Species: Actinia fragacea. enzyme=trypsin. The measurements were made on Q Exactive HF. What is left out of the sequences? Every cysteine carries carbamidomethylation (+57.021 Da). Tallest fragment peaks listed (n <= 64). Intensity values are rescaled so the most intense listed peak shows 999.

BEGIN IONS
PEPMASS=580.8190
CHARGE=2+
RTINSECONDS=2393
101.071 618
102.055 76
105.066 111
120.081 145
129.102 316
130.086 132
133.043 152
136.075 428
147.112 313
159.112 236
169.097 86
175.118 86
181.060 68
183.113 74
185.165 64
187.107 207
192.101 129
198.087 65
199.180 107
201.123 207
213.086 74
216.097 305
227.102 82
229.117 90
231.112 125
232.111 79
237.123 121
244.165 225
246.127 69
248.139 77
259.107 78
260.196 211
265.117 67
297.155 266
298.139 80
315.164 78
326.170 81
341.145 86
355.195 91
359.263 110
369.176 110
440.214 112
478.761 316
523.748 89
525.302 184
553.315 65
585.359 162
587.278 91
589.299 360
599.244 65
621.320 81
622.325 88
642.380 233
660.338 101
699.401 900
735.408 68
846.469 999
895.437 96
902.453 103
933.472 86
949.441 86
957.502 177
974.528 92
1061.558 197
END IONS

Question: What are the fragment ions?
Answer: y1+ at 147.112; y2+ at 260.196; y3+ at 359.263; y5+ at 585.359; y6+ at 642.380; y7+ at 699.401; y8+ at 846.469; y9+ at 974.528; y10+ at 1061.558; b2+ at 187.107; b3+ at 315.164; y1-H2O+ at 129.102; y1-NH3+ at 130.086; y9-NH3+ at 957.502; y9-H2O++ at 478.761; b2-H2O+ at 169.097; b3-H2O+ at 297.155; b3-NH3+ at 298.139; a2+ at 159.112; int SQ-H2O at 198.087; int EV-CO at 201.123; int SQ at 216.097; int PE at 227.102; int EV at 229.117; int PEV at 326.170; int GGPE at 341.145; Q immonium at 101.071; E immonium at 102.055; F immonium at 120.081

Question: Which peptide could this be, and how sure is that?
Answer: VSQFGGPEVLK 0.99

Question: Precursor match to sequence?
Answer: The mass error is -0.2 ppm, as the calculated m/z is 580.8191.

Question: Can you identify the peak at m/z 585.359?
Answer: m/z 585.359, ion y5+, the last 5 residues (PEVLK), charge 1+.

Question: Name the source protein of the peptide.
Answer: Quinone oxidoreductase-like (LOC116307087, A0A6P8J532, Actinia tenebrosa), residues 12 to 22.